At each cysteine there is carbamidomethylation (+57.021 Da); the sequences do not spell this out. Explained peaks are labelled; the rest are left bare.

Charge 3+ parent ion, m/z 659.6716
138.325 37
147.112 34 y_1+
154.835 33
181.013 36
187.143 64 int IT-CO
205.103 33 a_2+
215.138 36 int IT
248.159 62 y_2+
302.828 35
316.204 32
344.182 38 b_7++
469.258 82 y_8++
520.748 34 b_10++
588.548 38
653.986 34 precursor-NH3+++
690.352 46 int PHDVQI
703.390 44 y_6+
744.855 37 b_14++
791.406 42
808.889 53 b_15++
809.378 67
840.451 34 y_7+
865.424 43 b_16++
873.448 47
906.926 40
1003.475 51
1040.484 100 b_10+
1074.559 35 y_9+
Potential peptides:
#1 MTGAGLRESHPHDVQITK, probability 0.99
Chemical formula: C83H137N27O27S
Mass error: +1.6 ppm
Bond coverage: 9 of 17
Source protein: Inosine-5'-monophosphate dehydrogenase (guaB, A0ABM5M3C1)
Organism: Bacillus atrophaeus
Neutral mass: 1975.993 Da
Residues the ladder does not order: M1-R7, E8-S9, D13-V14

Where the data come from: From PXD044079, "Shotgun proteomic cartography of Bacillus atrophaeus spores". Organism(s): Bacillus atrophaeus ATCC 9372. Experimental condition: strain: ATCC 9372; material: spores; extract: SDS-PAGE single band, trypsin digest. The digesting enzyme was trypsin. The experiment used Q Exactive HF as its mass spectrometer.